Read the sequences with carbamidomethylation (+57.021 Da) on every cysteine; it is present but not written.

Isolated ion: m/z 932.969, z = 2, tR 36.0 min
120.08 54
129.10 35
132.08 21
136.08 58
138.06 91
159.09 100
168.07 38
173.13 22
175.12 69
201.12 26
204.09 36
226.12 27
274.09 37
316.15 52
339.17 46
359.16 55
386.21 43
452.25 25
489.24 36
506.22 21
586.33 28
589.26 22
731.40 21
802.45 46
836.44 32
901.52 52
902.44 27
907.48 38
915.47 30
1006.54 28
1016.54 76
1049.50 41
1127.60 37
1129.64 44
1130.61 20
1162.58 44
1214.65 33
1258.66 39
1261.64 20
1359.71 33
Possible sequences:
#1 [Carbamyl]-SLDFTELDVAAEKIDR | 80%
Observed mass: 1863.923 Da
Fragment assignments: 175.12: y1, 731.40: y6, 802.45: y7, 901.52: y8, 1016.54: y9, 1129.64: y10, 1258.66: y11, 1359.71: y12, 359.16: b3, 506.22: b4, 226.12: b2-H2O, 589.26: b5-H2O, 120.08: immonium F

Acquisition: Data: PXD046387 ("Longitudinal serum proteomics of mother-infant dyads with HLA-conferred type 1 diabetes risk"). Sample species: Homo sapiens. Recorded for this sample: material: serum; clinical group: HLA-conferred type 1 diabetes risk; time: time of delivery. For digestion, trypsin was used. Acquisition details: instrument Q Exactive HF, fragmentation HCD.